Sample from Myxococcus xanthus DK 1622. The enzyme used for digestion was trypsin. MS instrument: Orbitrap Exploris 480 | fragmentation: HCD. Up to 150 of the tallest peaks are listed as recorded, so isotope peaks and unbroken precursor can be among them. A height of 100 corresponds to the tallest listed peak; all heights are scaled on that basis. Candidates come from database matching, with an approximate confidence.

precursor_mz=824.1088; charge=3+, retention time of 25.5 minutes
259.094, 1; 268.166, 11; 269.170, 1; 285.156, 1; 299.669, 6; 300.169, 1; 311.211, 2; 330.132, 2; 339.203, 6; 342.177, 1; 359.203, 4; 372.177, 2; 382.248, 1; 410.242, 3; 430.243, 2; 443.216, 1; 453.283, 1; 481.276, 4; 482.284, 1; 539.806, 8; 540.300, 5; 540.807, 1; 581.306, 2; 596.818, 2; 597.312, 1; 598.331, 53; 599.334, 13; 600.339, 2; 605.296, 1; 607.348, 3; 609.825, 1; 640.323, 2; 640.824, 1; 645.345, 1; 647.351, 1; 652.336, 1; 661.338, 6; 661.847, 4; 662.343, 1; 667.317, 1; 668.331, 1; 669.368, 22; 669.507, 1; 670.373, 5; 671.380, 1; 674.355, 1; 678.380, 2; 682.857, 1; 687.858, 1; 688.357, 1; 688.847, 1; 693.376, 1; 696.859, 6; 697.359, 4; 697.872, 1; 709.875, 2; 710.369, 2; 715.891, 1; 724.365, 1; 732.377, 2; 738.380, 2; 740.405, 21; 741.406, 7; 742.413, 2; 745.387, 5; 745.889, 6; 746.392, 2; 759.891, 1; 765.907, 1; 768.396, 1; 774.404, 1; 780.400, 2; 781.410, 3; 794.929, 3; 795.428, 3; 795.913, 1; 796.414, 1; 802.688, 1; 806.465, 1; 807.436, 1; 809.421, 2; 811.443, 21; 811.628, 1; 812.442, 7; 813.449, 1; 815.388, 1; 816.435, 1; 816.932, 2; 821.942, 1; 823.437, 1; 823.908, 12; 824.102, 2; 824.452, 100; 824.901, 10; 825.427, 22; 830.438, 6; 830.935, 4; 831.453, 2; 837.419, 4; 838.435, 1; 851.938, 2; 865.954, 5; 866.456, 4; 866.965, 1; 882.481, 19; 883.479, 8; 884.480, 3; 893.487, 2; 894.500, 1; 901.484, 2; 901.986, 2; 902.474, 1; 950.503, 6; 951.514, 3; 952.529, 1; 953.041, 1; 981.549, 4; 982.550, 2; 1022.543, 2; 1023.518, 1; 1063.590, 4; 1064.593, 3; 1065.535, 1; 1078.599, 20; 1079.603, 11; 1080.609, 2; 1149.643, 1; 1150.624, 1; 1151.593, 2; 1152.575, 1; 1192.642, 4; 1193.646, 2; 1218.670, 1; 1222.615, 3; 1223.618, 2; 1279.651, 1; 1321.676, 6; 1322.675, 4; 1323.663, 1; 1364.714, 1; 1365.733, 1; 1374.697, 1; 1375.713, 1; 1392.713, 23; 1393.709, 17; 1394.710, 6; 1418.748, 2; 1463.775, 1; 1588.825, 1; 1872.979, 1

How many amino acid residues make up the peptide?
26 residues in total.

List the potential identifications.
1. GISGTNAHVILEEAPVAAAAPAAPSR, 0.98

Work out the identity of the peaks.
259.094 internal EE; 268.166 internal APV; 269.170 internal APV 13C; 285.156 internal AAAA; 299.669 y6^2; 300.169 y6^2 13C; 330.132 internal EEA; 339.203 internal APVA; 342.177 y3-NH3; 359.203 y3; 372.177 internal LEE; 410.242 internal PVAAA; 430.243 y4; 443.216 internal LEEA; 481.276 internal PVAAAA; 482.284 internal PVAAAA 13C; 539.806 y12^2; 581.306 y6-NH3; 596.818 b12^2; 598.331 y6; 599.334 y6 13C; 600.339 y6 13C2; 652.336 y7-NH3; 661.338 b13^2; 669.368 y7; 670.373 y7 13C; 671.380 y7 13C2; 687.858 b14-H2O^2; 688.357 b14-H2O^2 13C; 696.859 b14^2; 697.359 b14^2 13C; 740.405 y8; 741.406 y8 13C; 742.413 y8 13C2; 745.387 b15^2; 745.889 b15^2 13C; 746.392 b15^2 13C2; 794.929 b16^2; 795.428 b16^2 13C; 811.443 y9; 812.442 y9 13C; 813.449 y9 13C2; 824.102 prec^3; 830.438 b17^2; 830.935 b17^2 13C; 837.419 b9; 865.954 b18^2; 866.456 b18^2 13C; 866.965 b18^2 13C2; 882.481 y10; 883.479 y10 13C; 884.480 y10 13C2; 901.484 b19^2; 901.986 b19^2 13C; 950.503 b10; 951.514 b10 13C; 981.549 y11; 982.550 y11 13C; 1063.590 b11; 1064.593 b11 13C; 1078.599 y12; 1079.603 y12 13C; 1080.609 y12 13C2; 1149.643 y13; 1192.642 b12; 1193.646 b12 13C; 1321.676 b13; 1322.675 b13 13C; 1364.714 a14; 1374.697 b14-H2O; 1392.713 b14; 1393.709 b14 13C; 1394.710 b14 13C2; 1588.825 b16; 1872.979 b20

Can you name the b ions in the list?
b9, b10, b11, b12, b13, b14, b15, b16, b17, b18, b19 and b20.

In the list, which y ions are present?
y3, y4, y6, y7, y8, y9, y10, y11, y12 and y13.

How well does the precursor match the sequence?
The theoretical value, m/z 824.1065, yields a relative error of +2.8 ppm.